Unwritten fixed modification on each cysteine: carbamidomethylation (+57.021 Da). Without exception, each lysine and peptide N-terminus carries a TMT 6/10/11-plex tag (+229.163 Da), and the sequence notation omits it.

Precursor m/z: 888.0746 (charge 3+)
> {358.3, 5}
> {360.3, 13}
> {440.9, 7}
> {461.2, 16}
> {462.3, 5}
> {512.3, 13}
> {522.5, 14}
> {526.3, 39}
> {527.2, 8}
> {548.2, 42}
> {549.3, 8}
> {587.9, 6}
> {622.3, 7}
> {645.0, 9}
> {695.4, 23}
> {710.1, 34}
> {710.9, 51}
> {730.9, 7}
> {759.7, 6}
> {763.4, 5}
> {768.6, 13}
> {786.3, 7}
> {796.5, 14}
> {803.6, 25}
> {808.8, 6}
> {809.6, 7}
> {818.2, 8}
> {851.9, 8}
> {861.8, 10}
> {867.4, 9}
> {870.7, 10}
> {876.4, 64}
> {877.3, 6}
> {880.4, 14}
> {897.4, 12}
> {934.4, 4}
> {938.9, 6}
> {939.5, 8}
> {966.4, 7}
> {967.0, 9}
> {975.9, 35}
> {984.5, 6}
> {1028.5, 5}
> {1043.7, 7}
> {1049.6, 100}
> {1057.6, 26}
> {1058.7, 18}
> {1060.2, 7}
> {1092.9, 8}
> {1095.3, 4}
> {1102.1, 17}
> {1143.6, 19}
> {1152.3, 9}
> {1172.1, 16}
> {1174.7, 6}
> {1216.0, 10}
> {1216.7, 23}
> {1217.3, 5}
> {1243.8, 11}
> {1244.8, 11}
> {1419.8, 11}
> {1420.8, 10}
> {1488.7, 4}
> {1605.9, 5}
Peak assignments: 360.3 -> y4 | 461.2 -> y5 | 548.2 -> y6 | 695.4 -> y7 | 796.5 -> y8 | 897.4 -> y9 | 1057.6 -> y10 | 1243.8 -> y11 | 622.3 -> y11^2 | 1488.7 -> y13 | 358.3 -> b2 | 526.3 -> b4 | 809.6 -> b7 | 1043.7 -> b9 | 522.5 -> b9^2 | 1174.7 -> b10 | 645.0 -> b11^2 | 1419.8 -> b12 | 710.1 -> b12^2 | 1605.9 -> b13 | 803.6 -> b13^2 | 984.5 -> b16^2 | 1152.3 -> b19^2 | 1216.0 -> b21^2 | 1060.2 -> y19-18^2 | 880.4 -> b8 or y9-17 | 462.3 -> y5 13C | 527.2 -> b4 13C | 549.3 -> y6 13C | 1058.7 -> y10 13C | 1420.8 -> b12 13C
Ranked matches:
1. GAPAPGEAYMNMWCTTFSTGAGR	99%
Modifications: only the fixed ones; Molecular formula: C112[13C]4H173N30[15N]O35S3; Calculated mass: 2661.1977 Da; Intensity explained: 46%; Cleavages seen: 15 of 22; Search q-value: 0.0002; Protein: Uroporphyrinogen-III synthase (PAPYR_9545, A0ABQ8UAR6); Observed mass: 2661.202 Da

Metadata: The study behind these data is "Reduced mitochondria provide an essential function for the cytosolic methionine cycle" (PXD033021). Species: Paratrimastix pyriformis. Conditions of this sample: material: cells; tmt channels: differential centrifugation subcellular fractions (LOPIT). Digestion was done with trypsin. Data were collected with CID fragmentation on Orbitrap Fusion. Fragment masses are of low resolution, good to about 0.5 m/z.